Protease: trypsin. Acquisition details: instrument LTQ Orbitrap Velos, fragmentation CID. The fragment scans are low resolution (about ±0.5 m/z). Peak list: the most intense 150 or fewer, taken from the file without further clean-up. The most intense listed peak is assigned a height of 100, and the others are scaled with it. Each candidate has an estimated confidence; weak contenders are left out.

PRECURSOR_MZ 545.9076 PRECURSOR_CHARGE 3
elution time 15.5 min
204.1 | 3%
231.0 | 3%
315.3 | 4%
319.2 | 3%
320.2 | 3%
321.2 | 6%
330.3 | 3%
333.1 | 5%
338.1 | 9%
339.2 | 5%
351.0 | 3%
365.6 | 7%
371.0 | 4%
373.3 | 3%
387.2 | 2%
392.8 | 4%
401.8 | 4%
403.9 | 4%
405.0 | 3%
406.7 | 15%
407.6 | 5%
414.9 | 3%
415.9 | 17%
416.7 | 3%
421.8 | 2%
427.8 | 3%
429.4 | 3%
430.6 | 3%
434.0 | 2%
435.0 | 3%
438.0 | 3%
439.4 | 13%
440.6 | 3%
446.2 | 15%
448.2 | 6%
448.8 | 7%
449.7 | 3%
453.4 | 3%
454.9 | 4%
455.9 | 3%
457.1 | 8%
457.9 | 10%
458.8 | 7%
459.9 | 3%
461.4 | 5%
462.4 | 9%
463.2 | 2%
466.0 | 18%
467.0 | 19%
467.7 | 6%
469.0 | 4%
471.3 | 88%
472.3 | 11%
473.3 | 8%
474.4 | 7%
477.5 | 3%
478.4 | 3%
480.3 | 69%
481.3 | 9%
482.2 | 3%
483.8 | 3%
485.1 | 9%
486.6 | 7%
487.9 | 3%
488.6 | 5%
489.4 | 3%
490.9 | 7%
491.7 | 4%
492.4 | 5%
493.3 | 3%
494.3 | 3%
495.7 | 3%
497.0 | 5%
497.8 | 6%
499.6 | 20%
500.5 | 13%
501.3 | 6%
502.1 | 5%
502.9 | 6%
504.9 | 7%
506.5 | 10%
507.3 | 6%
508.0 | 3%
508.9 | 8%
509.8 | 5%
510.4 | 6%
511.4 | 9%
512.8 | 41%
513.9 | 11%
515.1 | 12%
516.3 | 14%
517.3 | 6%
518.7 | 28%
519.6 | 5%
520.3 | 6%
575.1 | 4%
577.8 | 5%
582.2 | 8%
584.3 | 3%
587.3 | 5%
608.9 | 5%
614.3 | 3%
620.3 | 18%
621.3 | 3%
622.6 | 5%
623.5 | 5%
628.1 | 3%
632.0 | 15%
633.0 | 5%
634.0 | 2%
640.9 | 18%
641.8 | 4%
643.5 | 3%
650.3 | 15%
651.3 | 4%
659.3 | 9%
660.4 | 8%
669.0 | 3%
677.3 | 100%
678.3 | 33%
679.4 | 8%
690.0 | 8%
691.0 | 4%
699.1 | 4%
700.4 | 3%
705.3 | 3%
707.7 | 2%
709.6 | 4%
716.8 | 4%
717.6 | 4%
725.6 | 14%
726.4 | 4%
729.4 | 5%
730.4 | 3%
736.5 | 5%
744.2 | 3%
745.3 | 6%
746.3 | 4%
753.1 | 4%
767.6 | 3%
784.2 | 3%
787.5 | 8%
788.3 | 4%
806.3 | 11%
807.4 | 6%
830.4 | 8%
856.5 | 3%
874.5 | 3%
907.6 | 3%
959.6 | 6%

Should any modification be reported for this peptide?
Yes. Modification entry: oxidation on M5 and oxidation on M6.

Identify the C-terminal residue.
K, lysine.

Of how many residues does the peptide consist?
It contains 15 residues.

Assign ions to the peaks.
204.1: y2
338.1: b3
406.7: b7-H2O 2+
415.9: b7 2+
446.2: y4
471.3: b8-H2O 2+
480.3: b8 2+
508.9: b9 2+
516.3: y5-NH3
517.3: y5-NH3 13C
620.3: y6
621.3: y6 13C
640.9: y12-H2O 2+
650.3: y12 2+
677.3: y7
678.3: y7 13C
729.4: b6
806.3: y8
807.4: y8 13C
830.4: b7

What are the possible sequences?
  LSHPM[Oxidation]M[Oxidation]TEGSSNQGK | 99%

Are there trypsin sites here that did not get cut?
No, none.